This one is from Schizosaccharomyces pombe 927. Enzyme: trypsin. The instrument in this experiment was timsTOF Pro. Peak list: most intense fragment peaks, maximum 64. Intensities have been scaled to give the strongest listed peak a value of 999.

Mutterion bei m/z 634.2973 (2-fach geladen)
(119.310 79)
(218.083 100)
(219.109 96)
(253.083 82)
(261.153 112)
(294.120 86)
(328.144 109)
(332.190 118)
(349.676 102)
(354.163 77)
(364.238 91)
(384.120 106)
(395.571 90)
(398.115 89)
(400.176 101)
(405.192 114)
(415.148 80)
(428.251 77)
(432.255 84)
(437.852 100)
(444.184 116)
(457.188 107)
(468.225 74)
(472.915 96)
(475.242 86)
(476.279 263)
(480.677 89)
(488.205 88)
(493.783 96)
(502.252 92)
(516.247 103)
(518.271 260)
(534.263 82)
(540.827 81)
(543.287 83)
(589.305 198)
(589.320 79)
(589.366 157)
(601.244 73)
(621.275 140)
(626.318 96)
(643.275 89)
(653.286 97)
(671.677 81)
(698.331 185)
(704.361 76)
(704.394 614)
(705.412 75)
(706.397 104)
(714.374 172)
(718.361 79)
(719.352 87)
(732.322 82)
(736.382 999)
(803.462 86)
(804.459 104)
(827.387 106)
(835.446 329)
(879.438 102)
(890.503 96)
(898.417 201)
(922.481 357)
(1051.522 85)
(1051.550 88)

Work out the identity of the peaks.
261.15 [y2], 332.19 [y3], 405.19 [int. FAW], 415.15 [b4-H2O], 518.27 [y4], 589.31 [y5], 719.35 [y6-NH3], 732.32 [b7-H2O], 736.38 [y6], 835.45 [y7], 922.48 [y8], 1051.52 [y9]

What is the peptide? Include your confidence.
{"TDESVFAWANK": "99%"}

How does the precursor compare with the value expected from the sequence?
The expected m/z is 634.3013, making the error -6.3 ppm.